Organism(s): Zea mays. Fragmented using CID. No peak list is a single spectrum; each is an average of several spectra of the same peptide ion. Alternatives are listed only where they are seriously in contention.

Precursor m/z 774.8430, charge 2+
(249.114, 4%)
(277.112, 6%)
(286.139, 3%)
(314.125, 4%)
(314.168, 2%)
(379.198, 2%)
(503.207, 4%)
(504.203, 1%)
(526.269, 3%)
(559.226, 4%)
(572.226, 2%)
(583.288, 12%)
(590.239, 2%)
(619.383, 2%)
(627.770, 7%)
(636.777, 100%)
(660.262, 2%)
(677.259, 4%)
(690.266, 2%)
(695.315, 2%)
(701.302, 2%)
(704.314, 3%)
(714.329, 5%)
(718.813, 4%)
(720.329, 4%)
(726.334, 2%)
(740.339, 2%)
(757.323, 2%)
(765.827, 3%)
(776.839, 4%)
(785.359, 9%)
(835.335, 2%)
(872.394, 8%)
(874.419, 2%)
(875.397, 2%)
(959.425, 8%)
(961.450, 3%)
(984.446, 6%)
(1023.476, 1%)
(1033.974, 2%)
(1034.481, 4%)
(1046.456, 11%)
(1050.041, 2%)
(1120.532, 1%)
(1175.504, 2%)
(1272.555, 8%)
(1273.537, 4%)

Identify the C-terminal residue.
R = arginine.

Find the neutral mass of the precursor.
From (m/z − 1.00728) × 2 we get 1547.671 Da.

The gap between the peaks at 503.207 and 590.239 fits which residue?
The gap amounts to 87.032; the matching residue is serine (S) at residue mass 87.032.

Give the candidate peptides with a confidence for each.
FEPESSSAMGFGFR (prob. 99%)

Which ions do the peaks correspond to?
379.198 (y3), 526.269 (y4), 583.288 (y5), 714.329 (y6), 785.359 (y7), 872.394 (y8), 959.425 (y9), 1046.456 (y10), 1175.504 (y11), 1272.555 (y12), 636.777 (y12²⁺), 701.302 (y13²⁺), 277.112 (b2), 503.207 (b4), 590.239 (b5), 677.259 (b6), 835.335 (b8), 627.770 (y12-H2O²⁺), 572.226 (b5-H2O), 249.114 (a2), 765.827 (precursor-H2O²⁺), 314.125 (internal-PES), 559.226 (internal-PESSSA), 504.203 (b4 13C)

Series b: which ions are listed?
b2, b4, b5, b6 and b8.

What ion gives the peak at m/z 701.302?
The ion at m/z 701.302 is y13²⁺, corresponding to the last 13 residues (EPESSSAMGFGFR), charge 2+.

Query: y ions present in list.
y3, y4, y5, y6, y7, y8, y9, y10, y11, y12 and y13.